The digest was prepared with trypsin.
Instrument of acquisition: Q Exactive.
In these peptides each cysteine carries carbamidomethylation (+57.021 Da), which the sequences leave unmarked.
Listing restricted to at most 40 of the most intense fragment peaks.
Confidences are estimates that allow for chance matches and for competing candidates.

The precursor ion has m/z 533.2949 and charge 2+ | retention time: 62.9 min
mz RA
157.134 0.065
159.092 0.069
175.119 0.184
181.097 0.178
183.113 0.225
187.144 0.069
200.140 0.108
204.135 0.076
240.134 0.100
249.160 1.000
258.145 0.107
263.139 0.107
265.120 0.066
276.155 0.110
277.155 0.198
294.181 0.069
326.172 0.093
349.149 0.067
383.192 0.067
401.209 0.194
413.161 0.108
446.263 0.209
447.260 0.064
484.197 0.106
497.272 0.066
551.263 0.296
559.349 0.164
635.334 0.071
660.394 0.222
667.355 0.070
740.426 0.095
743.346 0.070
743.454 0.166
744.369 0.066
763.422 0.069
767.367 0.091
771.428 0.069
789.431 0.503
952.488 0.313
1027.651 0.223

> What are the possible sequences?
LYETLGIEK (confident, 99%)

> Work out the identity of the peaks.
249.16: a2+; 258.15: y2-H2O+; 276.16: y2+; 277.16: b2+; 446.26: y4+; 559.35: y5+; 660.39: y6+; 771.43: y7-H2O+; 789.43: y7+; 952.49: y8+

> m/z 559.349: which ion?
m/z: 559.349 | Ion: y5+ | Description: the last 5 residues (LGIEK), charge 1+

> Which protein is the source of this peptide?
DnaJ protein (THAPSDRAFT_37083, B8CBU9, Thalassiosira pseudonana), residues 26 to 34.

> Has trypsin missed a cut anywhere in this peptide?
Zero missed sites.